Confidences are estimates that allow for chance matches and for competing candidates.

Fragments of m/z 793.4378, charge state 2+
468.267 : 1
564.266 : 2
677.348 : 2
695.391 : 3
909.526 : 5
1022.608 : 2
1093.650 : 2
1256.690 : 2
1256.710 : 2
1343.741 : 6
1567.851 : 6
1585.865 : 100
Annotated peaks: y4 at 468.27 | b5 at 564.27 | b6 at 677.35 | y6 at 695.39 | y7 at 909.53 | y8 at 1022.61 | y9 at 1093.65 | y10 at 1256.71 | y11 at 1343.74 | parent at 1585.87
Top candidate: EISYAIK[hydroxyisobutyryl]NIHGVR
Certainty: high, 90%
PTMs: hydroxyisobutyrylation on K7
Calculated mass: 1584.8624 Da
Precursor error: -0.8 ppm
Intensity explained: 94%
Backbone bonds with an ion: 7 of 12
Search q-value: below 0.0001

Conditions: This sample is of Mus musculus origin. Sample conditions: material: kidney. The peptides result from digestion with trypsin. Measured on timsTOF Pro. Fragment m/z values are singly charged equivalents where a charge could be assigned, and as recorded otherwise.